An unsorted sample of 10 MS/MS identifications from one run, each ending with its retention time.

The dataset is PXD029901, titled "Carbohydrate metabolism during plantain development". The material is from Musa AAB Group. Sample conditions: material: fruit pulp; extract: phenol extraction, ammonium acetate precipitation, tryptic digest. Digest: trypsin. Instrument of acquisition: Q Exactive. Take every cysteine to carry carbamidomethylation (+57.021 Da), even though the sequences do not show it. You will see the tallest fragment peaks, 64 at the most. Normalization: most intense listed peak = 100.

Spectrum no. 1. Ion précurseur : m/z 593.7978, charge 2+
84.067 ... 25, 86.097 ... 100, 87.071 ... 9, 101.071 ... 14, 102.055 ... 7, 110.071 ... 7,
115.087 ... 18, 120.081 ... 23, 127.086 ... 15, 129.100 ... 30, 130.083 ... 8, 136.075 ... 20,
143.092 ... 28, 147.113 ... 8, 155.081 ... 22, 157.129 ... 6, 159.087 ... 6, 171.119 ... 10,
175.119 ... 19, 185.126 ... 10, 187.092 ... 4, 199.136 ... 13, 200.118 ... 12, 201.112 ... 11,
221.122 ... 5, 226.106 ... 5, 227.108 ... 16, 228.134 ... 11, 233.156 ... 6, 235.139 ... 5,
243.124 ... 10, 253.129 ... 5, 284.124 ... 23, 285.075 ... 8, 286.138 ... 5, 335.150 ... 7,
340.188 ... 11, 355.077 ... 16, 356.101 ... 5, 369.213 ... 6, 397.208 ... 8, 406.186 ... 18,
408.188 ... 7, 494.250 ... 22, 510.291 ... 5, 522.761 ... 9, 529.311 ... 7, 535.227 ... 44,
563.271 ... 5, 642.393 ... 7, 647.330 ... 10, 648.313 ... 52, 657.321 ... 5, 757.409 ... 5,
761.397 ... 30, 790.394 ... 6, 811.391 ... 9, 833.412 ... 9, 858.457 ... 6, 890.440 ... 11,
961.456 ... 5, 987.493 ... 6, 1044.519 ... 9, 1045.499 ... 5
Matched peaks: y(1) +R = 175.119, y(2) +C = 335.150, y(3) +A = 406.186, y(4) +E = 535.227, y(5) +L = 648.313, y(6) +L = 761.397, y(7) +E = 890.440, y(8) +P = 987.493, y(8) 2+ = 494.250, y(9) +G = 1044.519, y(9) 2+ = 522.761, b(5)-H2O = 408.188, a(2) = 115.087, int. GP-CO = 127.086, int. GP = 155.081, int. GPE = 284.124, int. PEL = 340.188, int. GPEL = 397.208, imm L/I = 86.097, imm E = 102.055
Candidates, best first:
1. AAGPELLEACR (99%)
tR = 29.3 min

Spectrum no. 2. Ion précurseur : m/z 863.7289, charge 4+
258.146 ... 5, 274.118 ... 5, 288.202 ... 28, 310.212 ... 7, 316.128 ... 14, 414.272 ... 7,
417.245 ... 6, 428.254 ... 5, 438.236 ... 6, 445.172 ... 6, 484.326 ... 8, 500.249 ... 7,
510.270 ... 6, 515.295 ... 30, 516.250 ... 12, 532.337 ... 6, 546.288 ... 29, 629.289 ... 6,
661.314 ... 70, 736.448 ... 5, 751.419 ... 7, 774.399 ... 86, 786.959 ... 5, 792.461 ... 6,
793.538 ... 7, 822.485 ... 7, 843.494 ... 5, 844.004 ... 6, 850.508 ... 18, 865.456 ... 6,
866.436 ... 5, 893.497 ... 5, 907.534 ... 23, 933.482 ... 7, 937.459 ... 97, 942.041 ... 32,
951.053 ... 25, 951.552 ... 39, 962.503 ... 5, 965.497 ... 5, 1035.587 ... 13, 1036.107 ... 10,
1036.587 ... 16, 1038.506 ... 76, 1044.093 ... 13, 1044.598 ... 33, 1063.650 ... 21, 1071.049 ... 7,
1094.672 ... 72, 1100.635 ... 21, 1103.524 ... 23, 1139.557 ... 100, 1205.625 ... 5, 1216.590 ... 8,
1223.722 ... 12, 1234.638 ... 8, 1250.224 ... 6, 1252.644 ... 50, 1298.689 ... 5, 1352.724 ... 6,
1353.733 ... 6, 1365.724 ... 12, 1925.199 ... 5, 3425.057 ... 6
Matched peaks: y(2) +LR = 288.202, y(3) +E = 417.245, y(4) +E = 546.288, y(5) +D = 661.314, y(6) +L = 774.399, y(7) +Y = 937.459, y(8) +T = 1038.506, y(9) +T = 1139.557, y(10) +L = 1252.644, y(11) +L = 1365.724, b(5) = 515.295, b(5) 2+ = 258.146, b(8) +PPL = 822.485, b(10) +KI = 1063.650, b(10) 2+ = 532.337, b(15) 2+ = 786.959, b(16) 2+ +L = 843.494, b(17) 2+ +Q = 907.534, b(18) 2+ +S = 951.053, b(19) 2+ +W = 1044.093, b(20) 2+ +L = 1100.635, b(24) 3+ = 893.497, y(10)-H2O = 1234.638, b(18)-H2O 2+ = 942.041, b(19)-NH3 2+ = 1035.587, int. SW = 274.118, int. PINNA = 510.270, b(18) 2+ isotope = 951.552
Candidates, best first:
1. TISGRPPLKIPINNALQSWLLTTYLDEELR (99%)
tR = 42.5 min

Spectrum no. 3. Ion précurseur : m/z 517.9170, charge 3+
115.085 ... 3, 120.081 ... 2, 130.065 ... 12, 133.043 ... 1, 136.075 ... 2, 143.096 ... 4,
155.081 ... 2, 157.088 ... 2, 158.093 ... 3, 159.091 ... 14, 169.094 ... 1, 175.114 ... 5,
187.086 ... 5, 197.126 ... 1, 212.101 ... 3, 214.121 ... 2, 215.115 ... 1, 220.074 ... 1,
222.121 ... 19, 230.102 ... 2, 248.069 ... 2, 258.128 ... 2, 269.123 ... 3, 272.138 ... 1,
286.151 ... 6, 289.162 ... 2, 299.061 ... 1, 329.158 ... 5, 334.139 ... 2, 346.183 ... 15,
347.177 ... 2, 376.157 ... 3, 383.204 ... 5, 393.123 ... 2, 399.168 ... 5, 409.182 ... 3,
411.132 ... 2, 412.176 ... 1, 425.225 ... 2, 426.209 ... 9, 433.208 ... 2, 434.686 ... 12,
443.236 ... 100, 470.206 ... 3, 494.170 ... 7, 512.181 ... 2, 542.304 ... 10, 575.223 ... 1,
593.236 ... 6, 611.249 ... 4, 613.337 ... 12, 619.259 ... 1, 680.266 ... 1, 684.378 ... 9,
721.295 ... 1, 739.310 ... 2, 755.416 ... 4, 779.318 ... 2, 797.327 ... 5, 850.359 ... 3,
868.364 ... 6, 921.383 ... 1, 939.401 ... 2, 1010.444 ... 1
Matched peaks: y(3) +GGR = 289.162, y(4) +G = 346.183, y(5) +P = 443.236, y(5) 2+ = 222.121, y(6) +V = 542.304, y(7) +A = 613.337, y(8) +A = 684.378, y(9) +A = 755.416, b(2) +CS = 248.069, b(3) +Y = 411.132, b(4) +T = 512.181, b(5) +V = 611.249, b(6) +W = 797.327, b(7) +A = 868.364, b(8) +A = 939.401, b(9) +A = 1010.444, y(1)-NH3 = 158.093, y(2)-NH3 = 215.115, y(3)-NH3 = 272.138, y(4)-NH3 = 329.158, y(5)-NH3 = 426.209, b(3)-H2O = 393.123, b(4)-H2O = 494.170, b(5)-H2O = 593.236, b(6)-H2O = 779.318, b(7)-H2O = 850.359, b(8)-H2O = 921.383, a(1) = 133.043, a(2) = 220.074, int. PG = 155.081, int. PGG = 212.101, int. PGGG = 269.123, imm Y = 136.075, imm W = 159.091
Candidates, best first:
1. CSYTVWAAAVPGGGR (99%)
tR = 34.0 min

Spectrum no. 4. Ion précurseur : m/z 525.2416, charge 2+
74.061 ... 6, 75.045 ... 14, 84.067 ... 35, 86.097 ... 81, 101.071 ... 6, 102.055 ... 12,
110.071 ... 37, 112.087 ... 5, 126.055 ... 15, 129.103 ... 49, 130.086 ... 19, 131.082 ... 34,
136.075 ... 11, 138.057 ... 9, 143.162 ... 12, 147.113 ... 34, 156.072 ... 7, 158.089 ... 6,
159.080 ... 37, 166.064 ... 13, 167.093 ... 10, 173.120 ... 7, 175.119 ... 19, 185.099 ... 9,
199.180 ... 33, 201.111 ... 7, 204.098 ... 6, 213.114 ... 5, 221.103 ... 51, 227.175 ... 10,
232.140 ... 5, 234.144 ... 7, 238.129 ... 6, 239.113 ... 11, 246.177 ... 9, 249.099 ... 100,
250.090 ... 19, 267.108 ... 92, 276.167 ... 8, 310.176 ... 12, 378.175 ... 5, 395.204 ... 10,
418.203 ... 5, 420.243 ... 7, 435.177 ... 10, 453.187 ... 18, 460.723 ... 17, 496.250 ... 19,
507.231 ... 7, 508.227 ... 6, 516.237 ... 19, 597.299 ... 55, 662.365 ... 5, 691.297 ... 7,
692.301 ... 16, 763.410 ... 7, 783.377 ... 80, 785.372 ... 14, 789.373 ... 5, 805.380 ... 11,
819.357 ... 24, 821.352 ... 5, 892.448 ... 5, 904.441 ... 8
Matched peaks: y(1) +R = 175.119, y(2) +G = 232.140, y(3) +Y = 395.204, y(4) +T = 496.250, y(5) +T = 597.299, y(6) +W = 783.377, y(7) 2+ +H = 460.723, b(2) +EH = 267.108, b(3) +W = 453.187, y(3)-NH3 = 378.175, b(2)-H2O = 249.099, b(3)-H2O = 435.177, a(1) = 102.055, a(2) = 239.113, p-H2O 2+ = 516.237, imm T = 74.061, imm H = 110.071, imm R-NH3 = 112.087, imm Y = 136.075
Candidates, best first:
1. EHWTTYGR (99%)
tR = 23.0 min

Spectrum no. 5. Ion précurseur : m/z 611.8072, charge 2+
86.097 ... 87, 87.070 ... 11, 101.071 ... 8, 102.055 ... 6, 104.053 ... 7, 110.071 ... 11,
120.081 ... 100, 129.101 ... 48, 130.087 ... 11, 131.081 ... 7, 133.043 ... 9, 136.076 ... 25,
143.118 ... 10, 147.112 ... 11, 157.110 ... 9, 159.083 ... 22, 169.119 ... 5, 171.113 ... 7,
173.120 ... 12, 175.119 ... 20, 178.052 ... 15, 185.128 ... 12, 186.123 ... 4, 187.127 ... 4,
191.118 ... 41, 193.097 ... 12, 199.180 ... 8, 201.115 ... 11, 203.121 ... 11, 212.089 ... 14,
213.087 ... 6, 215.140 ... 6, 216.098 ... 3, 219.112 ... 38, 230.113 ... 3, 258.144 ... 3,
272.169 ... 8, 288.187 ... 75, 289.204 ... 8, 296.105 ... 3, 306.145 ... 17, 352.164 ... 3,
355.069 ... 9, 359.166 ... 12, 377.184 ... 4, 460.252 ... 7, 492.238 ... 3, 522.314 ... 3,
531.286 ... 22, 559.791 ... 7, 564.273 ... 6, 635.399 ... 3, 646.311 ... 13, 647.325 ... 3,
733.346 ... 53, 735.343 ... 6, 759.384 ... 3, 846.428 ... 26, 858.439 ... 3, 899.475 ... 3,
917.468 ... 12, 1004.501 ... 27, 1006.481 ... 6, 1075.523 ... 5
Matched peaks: y(1) +R = 175.119, y(4) +GDI = 460.252, y(5) +A = 531.286, y(6) +D = 646.311, y(7) +S = 733.346, y(8) +L = 846.428, y(9) +A = 917.468, y(10) +S = 1004.501, y(11) +A = 1075.523, b(2) +FA = 219.112, b(3) +S = 306.145, b(4) +A = 377.184, y(1)-H2O = 157.110, b(4)-H2O = 359.166, a(2) = 191.118, int. AL = 185.128, int. ASA = 230.113, imm L/I = 86.097, imm F = 120.081
Candidates, best first:
1. FASALSDAGDIR (99%)
tR = 30.3 min

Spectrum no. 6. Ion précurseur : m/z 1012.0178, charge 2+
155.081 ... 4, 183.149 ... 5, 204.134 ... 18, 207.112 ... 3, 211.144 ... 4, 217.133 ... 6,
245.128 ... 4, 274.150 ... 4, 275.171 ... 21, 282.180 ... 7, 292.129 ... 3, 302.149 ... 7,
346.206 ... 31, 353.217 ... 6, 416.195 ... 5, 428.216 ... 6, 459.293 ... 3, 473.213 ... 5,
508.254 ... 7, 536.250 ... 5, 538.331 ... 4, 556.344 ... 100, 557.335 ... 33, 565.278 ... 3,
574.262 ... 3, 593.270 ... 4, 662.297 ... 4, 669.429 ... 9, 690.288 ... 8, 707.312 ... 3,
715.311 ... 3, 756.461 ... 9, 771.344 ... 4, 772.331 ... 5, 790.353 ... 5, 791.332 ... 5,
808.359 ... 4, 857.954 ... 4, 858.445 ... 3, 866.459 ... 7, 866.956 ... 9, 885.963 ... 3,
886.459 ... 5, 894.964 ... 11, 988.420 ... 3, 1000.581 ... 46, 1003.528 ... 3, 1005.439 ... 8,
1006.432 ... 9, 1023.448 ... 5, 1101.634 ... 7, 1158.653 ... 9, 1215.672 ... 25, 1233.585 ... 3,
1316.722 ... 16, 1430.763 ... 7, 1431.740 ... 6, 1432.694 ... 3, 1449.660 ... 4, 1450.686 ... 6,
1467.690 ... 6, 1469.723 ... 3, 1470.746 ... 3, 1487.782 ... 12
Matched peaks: y(2) +GK = 204.134, y(3) +A = 275.171, y(4) +A = 346.206, y(5) +I = 459.293, y(6) +P = 556.344, y(7) +L = 669.429, y(8) +S = 756.461, y(10) +PF = 1000.581, y(11) +T = 1101.634, y(12) +G = 1158.653, y(13) +G = 1215.672, y(14) +T = 1316.722, y(15) +N = 1430.763, y(16) +G = 1487.782, y(18) 2+ +PF = 866.459, y(19) 2+ +G = 894.964, b(3) +AYG = 292.129, b(5) +PF = 536.250, b(6) +G = 593.270, b(7) +N = 707.312, b(8) +T = 808.359, b(11) +GGT = 1023.448, b(15) = 1467.690, y(16)-NH3 = 1470.746, y(19)-H2O 2+ = 885.963, y(19)-NH3 2+ = 886.459, b(7)-NH3 = 690.288, b(8)-H2O = 790.353, b(8)-NH3 = 791.332, b(11)-H2O = 1005.439, b(11)-NH3 = 1006.432, a(2) = 207.112, a(5) = 508.254, a(6) = 565.278, int. GP = 155.081, int. LP-CO = 183.149, int. LP = 211.144, int. PF-CO = 217.133, int. PF = 245.128, int. PIA = 282.180, int. GPF = 302.149, int. PIAA = 353.217, int. PFGN = 416.195, int. PFGNTG = 574.262, y(18) 2+ isotope = 866.956
Candidates, best first:
1. AYGPFGNTGGTPFSLPIAAGK (99%)
tR = 39.6 min

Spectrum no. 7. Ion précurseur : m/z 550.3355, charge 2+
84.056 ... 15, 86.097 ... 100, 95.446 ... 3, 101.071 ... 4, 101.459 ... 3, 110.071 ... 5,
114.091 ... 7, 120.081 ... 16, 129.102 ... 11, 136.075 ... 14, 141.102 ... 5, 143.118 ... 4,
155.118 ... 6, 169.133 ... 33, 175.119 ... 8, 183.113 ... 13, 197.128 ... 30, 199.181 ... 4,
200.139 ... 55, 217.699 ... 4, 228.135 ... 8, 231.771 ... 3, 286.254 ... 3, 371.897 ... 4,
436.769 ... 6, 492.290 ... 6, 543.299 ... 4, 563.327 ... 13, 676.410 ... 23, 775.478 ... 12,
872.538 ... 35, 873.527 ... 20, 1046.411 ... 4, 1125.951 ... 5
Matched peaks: y(1) +R = 175.119, y(4) +FIG = 492.290, y(5) +A = 563.327, y(6) +I = 676.410, y(7) +V = 775.478, y(8) +P = 872.538, y(8) 2+ = 436.769, b(2) +NI = 228.135, a(2) = 200.139, int. PV-CO = 169.133, int. PV = 197.128, imm L/I = 86.097, imm F = 120.081
Candidates, best first:
1. NIPVIAFIGR (98%)
tR = 37.3 min

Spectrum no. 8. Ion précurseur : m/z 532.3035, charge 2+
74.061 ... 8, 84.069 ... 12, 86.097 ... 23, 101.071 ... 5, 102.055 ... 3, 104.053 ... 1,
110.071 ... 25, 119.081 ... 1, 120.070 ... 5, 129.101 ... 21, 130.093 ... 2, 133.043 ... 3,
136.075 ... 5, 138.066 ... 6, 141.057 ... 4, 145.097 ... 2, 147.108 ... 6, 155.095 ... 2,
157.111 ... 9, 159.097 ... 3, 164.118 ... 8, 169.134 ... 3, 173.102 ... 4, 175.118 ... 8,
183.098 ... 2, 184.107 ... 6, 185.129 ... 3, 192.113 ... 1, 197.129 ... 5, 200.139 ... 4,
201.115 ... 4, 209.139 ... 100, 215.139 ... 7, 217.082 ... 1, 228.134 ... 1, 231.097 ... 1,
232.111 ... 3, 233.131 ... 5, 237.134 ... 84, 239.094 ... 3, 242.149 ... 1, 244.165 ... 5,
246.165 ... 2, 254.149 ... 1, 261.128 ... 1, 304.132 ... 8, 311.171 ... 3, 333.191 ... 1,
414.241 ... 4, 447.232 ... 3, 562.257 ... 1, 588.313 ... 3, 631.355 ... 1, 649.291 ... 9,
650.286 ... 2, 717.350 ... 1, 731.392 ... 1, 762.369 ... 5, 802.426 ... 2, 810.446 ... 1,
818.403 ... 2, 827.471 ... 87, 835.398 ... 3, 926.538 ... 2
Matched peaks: y(1) +R = 175.118, y(3) +GT = 333.191, y(6) +NIA = 631.355, y(8) +PV = 827.471, y(8) 2+ = 414.241, y(9) +V = 926.538, b(2) +HV = 237.134, y(8)-NH3 = 810.446, a(2) = 209.139, int. VP-CO = 169.134, int. IA = 185.129, int. VP = 197.129, int. NI-CO = 200.139, int. NI = 228.134, int. IAG = 242.149, int. PVN = 311.171, imm T = 74.061, imm L/I = 86.097, imm H = 110.071
Candidates, best first:
1. HVPVNIAGTR (98%)
tR = 22.2 min

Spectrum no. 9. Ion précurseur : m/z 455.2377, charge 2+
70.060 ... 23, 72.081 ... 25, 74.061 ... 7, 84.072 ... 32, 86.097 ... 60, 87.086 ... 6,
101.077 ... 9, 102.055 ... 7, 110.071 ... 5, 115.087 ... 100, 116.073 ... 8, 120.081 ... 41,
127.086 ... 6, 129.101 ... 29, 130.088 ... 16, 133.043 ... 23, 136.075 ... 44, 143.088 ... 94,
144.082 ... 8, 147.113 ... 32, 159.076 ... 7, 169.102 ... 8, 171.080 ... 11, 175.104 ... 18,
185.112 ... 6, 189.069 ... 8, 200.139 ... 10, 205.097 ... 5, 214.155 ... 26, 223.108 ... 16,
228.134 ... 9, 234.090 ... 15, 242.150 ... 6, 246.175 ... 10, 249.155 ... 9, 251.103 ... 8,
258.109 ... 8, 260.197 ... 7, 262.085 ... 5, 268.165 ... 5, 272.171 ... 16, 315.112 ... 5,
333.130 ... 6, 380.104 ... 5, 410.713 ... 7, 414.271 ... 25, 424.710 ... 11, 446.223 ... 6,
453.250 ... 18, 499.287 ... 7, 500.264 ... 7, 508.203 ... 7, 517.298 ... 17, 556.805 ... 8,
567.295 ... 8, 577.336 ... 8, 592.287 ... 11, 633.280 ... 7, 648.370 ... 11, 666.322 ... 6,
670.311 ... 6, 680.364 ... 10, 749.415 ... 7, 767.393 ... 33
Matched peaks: y(1) +K = 147.113, y(2) +I = 260.197, y(4) +EQ = 517.298, y(5) +Y = 680.364, y(6) +S = 767.393, y(1)-H2O = 129.101, y(1)-NH3 = 130.088, y(4)-H2O = 499.287, y(7)-H2O 2+ = 410.713, a(2) = 115.087, int. SYEQ = 508.203, imm L/I = 86.097, imm E = 102.055, imm Y = 136.075
Candidates, best first:
1. AASYEQIK (99%)
tR = 20.4 min

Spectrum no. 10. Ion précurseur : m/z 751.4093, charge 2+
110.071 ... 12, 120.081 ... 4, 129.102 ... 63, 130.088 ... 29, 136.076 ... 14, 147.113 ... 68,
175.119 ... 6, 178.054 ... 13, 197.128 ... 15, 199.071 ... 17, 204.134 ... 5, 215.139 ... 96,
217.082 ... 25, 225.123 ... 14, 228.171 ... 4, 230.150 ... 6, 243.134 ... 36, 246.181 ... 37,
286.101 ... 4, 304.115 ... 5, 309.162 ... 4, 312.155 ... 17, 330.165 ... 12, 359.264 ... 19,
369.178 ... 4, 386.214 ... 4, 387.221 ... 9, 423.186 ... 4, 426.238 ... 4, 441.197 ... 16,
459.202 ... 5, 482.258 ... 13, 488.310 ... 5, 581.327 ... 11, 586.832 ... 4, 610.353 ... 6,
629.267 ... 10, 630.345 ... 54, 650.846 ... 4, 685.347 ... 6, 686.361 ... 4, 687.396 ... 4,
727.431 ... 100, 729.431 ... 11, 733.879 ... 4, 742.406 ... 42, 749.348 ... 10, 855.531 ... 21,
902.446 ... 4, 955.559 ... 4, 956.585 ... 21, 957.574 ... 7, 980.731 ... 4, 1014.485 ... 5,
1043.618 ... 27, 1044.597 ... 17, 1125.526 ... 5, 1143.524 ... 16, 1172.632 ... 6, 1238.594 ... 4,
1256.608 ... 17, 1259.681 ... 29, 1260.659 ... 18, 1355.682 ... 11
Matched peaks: y(1) +K = 147.113, y(2) +V = 246.181, y(3) +L = 359.264, y(4) +E = 488.310, y(7) +PAA = 727.431, y(8) +K = 855.531, y(9) +T = 956.585, y(10) +S = 1043.618, y(11) +E = 1172.632, y(11) 2+ = 586.832, y(12) +S = 1259.681, y(12) 2+ = 630.345, b(2) +EI = 243.134, b(3) +S = 330.165, b(4) +E = 459.202, b(13) = 1355.682, y(1)-H2O = 129.102, y(1)-NH3 = 130.088, y(2)-H2O = 228.171, b(2)-H2O = 225.123, b(3)-H2O = 312.155, b(4)-H2O = 441.197, b(6)-H2O = 629.267, b(11)-H2O = 1125.526, a(2) = 215.139, p-H2O 2+ = 742.406, int. SE-H2O = 199.071, int. SE = 217.082, int. TK = 230.150, int. SES-H2O = 286.101, int. SES = 304.115, int. PAAE = 369.178, int. PAAEL = 482.258, int. PAAELV = 581.327
Candidates, best first:
1. EISESTKPAAELVK (99%)
tR = 25.9 min